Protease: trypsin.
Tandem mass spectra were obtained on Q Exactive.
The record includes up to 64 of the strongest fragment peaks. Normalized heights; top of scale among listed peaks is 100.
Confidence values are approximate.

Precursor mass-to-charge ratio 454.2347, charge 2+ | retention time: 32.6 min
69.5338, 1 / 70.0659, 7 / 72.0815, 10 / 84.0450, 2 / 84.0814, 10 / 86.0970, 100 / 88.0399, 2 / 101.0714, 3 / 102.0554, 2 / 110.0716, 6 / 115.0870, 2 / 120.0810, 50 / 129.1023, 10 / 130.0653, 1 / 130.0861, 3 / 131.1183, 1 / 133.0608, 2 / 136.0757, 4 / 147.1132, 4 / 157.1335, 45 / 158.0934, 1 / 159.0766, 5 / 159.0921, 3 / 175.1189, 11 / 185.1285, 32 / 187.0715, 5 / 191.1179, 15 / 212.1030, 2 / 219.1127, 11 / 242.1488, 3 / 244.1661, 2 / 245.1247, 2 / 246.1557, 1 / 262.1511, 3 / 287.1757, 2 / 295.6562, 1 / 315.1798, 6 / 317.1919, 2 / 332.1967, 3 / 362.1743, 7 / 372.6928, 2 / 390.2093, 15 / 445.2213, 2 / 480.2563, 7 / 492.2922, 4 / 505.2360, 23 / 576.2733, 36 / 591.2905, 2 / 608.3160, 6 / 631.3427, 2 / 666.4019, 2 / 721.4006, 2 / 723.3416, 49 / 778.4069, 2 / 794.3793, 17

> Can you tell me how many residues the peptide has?
Residues: 8.

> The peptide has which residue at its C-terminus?
That is arginine (R).

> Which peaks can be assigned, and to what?
y1 at 175.1189; y2 at 262.1511; y3 at 390.2093; y4 at 505.2360; y5 at 576.2733; y6 at 723.3416; y6 2+ at 362.1743; y7 at 794.3793; b2 at 185.1285; b3 at 332.1967; y1-NH3 at 158.0934; y2-NH3 at 245.1247; a2 at 157.1335; int. AD-CO at 159.0766; int. AD at 187.0715; int. AF-CO at 191.1179; int. AF at 219.1127; imm Q-NH3 at 84.0450; imm L/I at 86.0970; imm D at 88.0399; imm Q at 101.0714; imm F at 120.0810

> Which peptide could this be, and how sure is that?
LAFADQSR [confident, 99%]

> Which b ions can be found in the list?
b2 and b3.

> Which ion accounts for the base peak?
m/z 86.0970 is imm L/I: the immonium ion of leucine or isoleucine.